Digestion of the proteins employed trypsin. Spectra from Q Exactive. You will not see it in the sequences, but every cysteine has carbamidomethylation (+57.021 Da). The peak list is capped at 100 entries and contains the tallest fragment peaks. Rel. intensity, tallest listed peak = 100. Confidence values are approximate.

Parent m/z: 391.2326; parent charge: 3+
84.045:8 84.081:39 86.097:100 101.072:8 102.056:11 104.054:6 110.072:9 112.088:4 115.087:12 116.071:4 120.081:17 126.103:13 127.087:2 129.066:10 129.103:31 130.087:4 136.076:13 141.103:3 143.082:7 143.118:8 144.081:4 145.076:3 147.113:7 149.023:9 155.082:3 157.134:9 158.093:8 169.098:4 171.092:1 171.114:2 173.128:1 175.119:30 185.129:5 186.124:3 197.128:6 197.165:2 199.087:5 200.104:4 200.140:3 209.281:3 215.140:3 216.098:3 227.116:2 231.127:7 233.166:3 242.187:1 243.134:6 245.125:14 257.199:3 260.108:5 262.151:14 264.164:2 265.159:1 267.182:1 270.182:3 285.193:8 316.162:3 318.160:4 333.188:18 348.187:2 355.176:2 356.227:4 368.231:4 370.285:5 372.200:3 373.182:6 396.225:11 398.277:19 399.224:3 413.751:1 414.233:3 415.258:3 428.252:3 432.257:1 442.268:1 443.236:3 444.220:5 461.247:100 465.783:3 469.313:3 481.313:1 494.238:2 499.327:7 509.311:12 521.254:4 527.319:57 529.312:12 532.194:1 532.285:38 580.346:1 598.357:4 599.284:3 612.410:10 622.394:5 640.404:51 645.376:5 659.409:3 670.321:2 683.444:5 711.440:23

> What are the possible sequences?
KGVIELAAGASR
Reliability: 99%
Close rivals: nothing close

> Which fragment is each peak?
84.045 is imm E-18, 84.081 is imm K-17, 86.097 is imm L/I, 101.072 is internal AG-28, 102.056 is imm E, 112.088 is imm R-17, 115.087 is internal AA-28, 129.066 is internal AG, 143.082 is internal AA, 157.134 is internal LA-28, 158.093 is y1-17, 169.098 is b2-17, 175.119 is y1, 185.129 is internal LA, 186.124 is b2, 200.104 is internal AAG, 215.140 is internal IE-28, 216.098 is internal GAS, 231.127 is y5(2+), 243.134 is internal IE, 245.125 is y2-17, 257.199 is a3, 262.151 is y2, 264.164 is b5(2+), 267.182 is b3-18, 270.182 is internal GVI, 285.193 is b3, 316.162 is y3-17, 333.188 is y3, 356.227 is b7(2+), 372.200 is y4-18, 373.182 is y4-17, 398.277 is b4, 399.224 is internal GVIE, 443.236 is y5-18, 444.220 is y5-17, 461.247 is y5, 499.327 is a5, 509.311 is b5-18, 527.319 is b5, 532.285 is y6, 612.410 is a6, 622.394 is b6-18, 640.404 is b6, 683.444 is a7, 711.440 is b7

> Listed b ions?
b2, b3, b4, b5, b6 and b7.

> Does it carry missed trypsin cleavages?
Yes: after K1 (1 in all).

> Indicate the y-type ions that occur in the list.
y1, y2, y3, y5 and y6.